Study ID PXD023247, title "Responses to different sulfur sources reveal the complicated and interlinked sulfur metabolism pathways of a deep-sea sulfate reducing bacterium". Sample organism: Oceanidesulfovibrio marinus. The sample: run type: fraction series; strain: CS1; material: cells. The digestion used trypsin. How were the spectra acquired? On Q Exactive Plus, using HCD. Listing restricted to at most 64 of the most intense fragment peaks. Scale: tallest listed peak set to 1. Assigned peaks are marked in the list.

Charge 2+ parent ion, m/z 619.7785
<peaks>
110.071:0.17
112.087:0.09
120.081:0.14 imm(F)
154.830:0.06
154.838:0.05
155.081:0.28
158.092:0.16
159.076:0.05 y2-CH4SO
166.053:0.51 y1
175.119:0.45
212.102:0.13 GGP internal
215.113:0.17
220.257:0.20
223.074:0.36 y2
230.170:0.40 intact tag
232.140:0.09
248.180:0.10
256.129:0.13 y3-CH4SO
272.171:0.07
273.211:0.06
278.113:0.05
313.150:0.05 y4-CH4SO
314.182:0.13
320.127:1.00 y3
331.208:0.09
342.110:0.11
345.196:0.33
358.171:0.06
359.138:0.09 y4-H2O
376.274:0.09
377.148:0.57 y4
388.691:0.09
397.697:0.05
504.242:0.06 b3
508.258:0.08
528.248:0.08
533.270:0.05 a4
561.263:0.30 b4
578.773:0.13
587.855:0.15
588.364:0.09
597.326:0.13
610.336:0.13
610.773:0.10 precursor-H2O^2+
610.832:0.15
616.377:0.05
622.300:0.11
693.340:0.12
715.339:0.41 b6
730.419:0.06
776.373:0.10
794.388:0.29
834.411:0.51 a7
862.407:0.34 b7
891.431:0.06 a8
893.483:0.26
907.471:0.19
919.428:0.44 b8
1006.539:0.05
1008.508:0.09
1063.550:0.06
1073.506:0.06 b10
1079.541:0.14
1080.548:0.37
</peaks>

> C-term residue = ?
Methionine, i.e. M.

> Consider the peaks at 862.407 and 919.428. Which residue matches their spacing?
The spacing of 57.021 matches glycine (G), whose residue mass is 57.021.

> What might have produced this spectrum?
(+229.16)-GC(+57.02)GGPGFGPGM(+15.99) (high, 99%)

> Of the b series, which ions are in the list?
b3, b4, b6, b7, b8 and b10.

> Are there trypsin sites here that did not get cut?
Zero.

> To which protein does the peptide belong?
Periplasmic heavy metal sensor (E8L03_14765, A0ABX6NHL0), residues 131 to 141; number of other genes with the same peptide: 1.

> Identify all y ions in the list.
y1, y2, y3 and y4.